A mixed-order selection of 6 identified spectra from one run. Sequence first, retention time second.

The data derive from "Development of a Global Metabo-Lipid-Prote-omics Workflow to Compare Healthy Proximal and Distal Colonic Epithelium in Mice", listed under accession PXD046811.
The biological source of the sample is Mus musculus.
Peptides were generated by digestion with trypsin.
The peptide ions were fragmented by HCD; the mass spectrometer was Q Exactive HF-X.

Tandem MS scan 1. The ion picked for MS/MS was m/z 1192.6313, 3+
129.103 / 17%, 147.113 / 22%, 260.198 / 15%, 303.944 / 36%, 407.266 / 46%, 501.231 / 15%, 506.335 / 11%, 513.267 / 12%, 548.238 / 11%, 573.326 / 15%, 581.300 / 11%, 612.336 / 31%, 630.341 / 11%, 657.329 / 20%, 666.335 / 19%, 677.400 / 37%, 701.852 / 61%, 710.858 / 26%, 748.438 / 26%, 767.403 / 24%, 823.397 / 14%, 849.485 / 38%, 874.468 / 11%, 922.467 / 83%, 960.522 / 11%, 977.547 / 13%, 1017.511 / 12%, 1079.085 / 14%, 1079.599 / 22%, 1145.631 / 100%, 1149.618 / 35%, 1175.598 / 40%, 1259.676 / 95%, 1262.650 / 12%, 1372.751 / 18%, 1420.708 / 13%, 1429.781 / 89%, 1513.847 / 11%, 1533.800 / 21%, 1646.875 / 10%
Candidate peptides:
1. FAAEEFKVPAATSAIITNDGIGINPAQTAGNVFLK: very strong
What each peak is:
y11: 1145.631
y12: 1259.676
y14: 1429.781
b8: 922.467
b14-H2O^2: 701.852
y3: 407.266
y8: 849.485
y6: 677.400
y7: 748.438
b14^2: 710.858
b15^2: 767.403
y1: 147.113
b15: 1533.800
b13-H2O^2: 666.335
y13: 1372.751
y1-H2O: 129.103
y11^2: 573.326
y2: 260.198
b7: 823.397
y9: 977.547
b14: 1420.708
b20^2: 1017.511
b12: 1262.650
y4: 506.335
y12^2: 630.341
y9-NH3: 960.522
b5: 548.238
b17^2: 874.468
b11^2: 581.300
b16: 1646.875
Recorded at 109.2 min

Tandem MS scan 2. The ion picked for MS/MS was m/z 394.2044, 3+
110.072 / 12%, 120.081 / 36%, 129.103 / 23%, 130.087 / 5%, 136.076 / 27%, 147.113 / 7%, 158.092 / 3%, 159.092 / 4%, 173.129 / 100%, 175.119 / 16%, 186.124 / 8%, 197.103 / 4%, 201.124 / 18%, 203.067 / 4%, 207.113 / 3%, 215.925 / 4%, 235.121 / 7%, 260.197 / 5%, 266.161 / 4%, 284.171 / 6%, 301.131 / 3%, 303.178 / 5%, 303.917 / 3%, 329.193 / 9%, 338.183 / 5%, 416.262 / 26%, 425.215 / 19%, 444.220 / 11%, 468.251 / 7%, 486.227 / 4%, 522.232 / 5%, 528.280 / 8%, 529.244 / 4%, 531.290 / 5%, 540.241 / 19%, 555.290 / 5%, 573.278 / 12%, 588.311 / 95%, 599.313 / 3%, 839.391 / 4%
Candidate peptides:
1. NVKADIDSYR: very strong
What each peak is:
immonium Y: 136.076
y3: 425.215
y4: 540.241
y1: 175.119
b5: 528.280
a2: 186.124
y4-H2O: 522.232
y2: 338.183
y7: 839.391
y1-NH3: 158.092
Likely interfering peptide: SIGDLGAR [z=2] - b2 201.124, y3 303.178, y4 416.262, y5 531.290, y6 588.311
Recorded at 42.9 min

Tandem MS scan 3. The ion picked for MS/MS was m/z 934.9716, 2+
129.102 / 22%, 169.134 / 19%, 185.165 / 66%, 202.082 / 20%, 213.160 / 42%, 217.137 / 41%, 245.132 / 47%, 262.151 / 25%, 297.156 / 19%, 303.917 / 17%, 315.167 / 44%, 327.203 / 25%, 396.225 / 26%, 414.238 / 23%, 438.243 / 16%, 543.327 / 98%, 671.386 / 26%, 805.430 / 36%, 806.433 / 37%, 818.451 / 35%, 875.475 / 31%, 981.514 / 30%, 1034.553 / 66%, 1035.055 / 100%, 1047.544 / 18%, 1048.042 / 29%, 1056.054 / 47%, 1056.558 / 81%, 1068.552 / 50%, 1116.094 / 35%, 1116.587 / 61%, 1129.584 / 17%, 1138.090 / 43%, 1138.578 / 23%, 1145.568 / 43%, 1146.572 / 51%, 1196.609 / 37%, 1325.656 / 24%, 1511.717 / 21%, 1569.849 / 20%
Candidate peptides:
1. LMIDAEQSYFQPAISR: strong
What each peak is:
y5: 543.327
y9: 1068.552
b2: 245.132
a2: 217.137
y10: 1196.609
y7: 818.451
y8: 981.514
y6: 671.386
y2: 262.151
y11: 1325.656
y13: 1511.717
int(QPA): 297.156
Recorded at 89.5 min

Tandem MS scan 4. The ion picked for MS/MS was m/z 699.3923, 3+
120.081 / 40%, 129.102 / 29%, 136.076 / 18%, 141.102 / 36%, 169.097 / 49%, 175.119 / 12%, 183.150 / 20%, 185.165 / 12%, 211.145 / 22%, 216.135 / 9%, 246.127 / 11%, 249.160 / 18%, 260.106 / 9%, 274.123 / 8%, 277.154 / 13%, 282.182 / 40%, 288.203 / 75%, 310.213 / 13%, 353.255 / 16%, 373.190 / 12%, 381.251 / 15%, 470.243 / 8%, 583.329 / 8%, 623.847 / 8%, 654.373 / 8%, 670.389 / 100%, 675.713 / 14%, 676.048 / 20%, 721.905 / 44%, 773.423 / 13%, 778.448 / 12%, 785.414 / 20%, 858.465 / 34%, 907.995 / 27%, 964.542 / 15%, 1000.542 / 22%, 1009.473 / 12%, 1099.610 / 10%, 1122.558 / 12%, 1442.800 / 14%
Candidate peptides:
1. APLVC(cam)LPVFVSKDPGLDLR: very strong
What each peak is:
y6: 670.389
y2: 288.203
b2: 169.097
y13^2: 721.905
immonium F: 120.081
b3: 282.182
a2: 141.102
y15^2: 858.465
y16^2: 907.995
int(PL): 211.145
y9: 1000.542
int(PL-CO): 183.150
y18^3 isotope: 676.048
y7: 785.414
a4: 353.255
b4: 381.251
y17^2: 964.542
y18^3: 675.713
y13: 1442.800
int(PLV): 310.213
int(LVC(cam)): 373.190
y14^2: 778.448
y1: 175.119
int(C(cam)L-CO): 246.127
y10: 1099.610
int(SK): 216.135
int(VC(cam)): 260.106
b6: 654.373
int(PLVC(cam)L): 583.329
y11^2: 623.847
int(PLVC(cam)): 470.243
int(C(cam)L): 274.123
Recorded at 105.0 min

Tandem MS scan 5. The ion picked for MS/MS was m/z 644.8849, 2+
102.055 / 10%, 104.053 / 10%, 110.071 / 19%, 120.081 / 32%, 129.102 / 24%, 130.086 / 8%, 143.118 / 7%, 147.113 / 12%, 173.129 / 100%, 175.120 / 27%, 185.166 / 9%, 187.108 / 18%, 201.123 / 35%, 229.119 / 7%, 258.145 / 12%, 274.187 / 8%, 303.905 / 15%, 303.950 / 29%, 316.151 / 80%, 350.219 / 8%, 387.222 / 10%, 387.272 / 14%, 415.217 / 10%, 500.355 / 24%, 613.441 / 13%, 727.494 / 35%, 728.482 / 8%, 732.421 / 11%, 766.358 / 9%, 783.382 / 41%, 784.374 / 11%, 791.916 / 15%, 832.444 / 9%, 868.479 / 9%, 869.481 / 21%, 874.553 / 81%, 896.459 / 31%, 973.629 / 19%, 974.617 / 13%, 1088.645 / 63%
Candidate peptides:
1. SLDVFNIILVR: very strong
What each peak is:
a2: 173.129
y7: 874.553
b3: 316.151
y9: 1088.645
b2: 201.123
immonium F: 120.081
y1: 175.120
y4: 500.355
y8: 973.629
y3: 387.272
y5: 613.441
a4: 387.222
b4: 415.217
y2: 274.187
int(LD): 229.119
Recorded at 117.5 min

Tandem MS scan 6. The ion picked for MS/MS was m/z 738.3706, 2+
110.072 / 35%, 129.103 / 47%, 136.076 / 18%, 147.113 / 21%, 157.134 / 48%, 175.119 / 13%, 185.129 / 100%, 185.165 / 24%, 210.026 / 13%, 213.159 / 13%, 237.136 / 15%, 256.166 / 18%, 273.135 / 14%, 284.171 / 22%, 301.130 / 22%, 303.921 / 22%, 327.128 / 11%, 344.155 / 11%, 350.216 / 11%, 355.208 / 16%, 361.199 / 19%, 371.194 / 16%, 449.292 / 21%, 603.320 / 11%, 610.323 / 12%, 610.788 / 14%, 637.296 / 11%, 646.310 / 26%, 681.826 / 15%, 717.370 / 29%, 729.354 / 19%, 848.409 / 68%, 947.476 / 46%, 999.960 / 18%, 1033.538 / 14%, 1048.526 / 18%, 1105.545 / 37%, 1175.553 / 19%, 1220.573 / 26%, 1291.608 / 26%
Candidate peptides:
1. LAADGTVMNTFAHK: very strong
What each peak is:
b2: 185.129
y7: 848.409
a2: 157.134
y1-H2O: 129.103
y8: 947.476
y10: 1105.545
immonium H: 110.072
y6: 717.370
y12: 1291.608
y12^2: 646.310
y11: 1220.573
y2: 284.171
y1: 147.113
precursor-H2O^2: 729.354
b12-NH3: 1175.553
b3: 256.166
y9: 1048.526
b4: 371.194
y3: 355.208
y13^2: 681.826
y11^2: 610.788
b7-H2O: 610.323
y5: 603.320
y12-H2O^2: 637.296
Recorded at 63.2 min